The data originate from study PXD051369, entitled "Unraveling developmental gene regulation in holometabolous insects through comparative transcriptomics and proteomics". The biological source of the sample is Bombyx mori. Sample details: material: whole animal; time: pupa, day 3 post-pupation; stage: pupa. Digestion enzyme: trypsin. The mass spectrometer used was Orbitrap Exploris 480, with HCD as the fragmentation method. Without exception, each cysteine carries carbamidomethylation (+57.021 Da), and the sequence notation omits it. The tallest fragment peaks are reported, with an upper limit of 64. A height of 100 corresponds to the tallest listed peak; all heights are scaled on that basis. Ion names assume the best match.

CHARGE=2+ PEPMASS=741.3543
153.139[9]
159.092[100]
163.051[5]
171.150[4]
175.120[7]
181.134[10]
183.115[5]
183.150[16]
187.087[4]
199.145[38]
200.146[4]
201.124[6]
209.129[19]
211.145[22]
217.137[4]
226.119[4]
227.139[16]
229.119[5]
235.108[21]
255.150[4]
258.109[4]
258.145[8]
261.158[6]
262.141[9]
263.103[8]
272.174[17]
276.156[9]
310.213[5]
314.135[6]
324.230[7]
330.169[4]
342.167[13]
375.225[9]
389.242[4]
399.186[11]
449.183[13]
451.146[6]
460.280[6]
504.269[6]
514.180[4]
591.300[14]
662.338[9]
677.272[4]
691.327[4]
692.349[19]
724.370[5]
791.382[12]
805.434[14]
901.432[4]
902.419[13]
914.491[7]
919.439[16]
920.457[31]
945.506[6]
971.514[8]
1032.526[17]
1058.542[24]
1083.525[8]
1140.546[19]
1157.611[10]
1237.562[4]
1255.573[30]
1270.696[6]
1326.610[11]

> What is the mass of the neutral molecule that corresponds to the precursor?
Computed: 1480.694 Da. Method: (m/z − 1.00728) × 2.

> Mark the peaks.
262.141 -> y2 +DK, 375.225 -> y3 +L, 504.269 -> y4 +E, 591.300 -> y5 +S, 692.349 -> y6 +T, 805.434 -> y7 +L, 920.457 -> y8 +D, 1083.525 -> y9 +Y, 1140.546 -> y10 +G, 1255.573 -> y11 +D, 1326.610 -> y12 +A, 227.139 -> b2 +[Acetyl]-LA, 342.167 -> b3 +D, 399.186 -> b4 +G, 1237.562 -> y11-H2O, 209.129 -> b2-H2O, 199.145 -> a2, 330.169 -> int. DLT, 451.146 -> int. DGYD, 200.146 -> a2 isotope

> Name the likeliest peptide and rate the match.
[Acetyl]-LADGYDLTSELDK
Certainty: very likely, 85%
Could also be: none in contention

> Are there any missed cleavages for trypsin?
Missed cleavages: none.

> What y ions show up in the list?
y2, y3, y4, y5, y6, y7, y8, y9, y10, y11 and y12.

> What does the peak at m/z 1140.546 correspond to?
What appears at m/z 1140.546 is y10, namely the last 10 residues (GYDLTSELDK), charge 1+.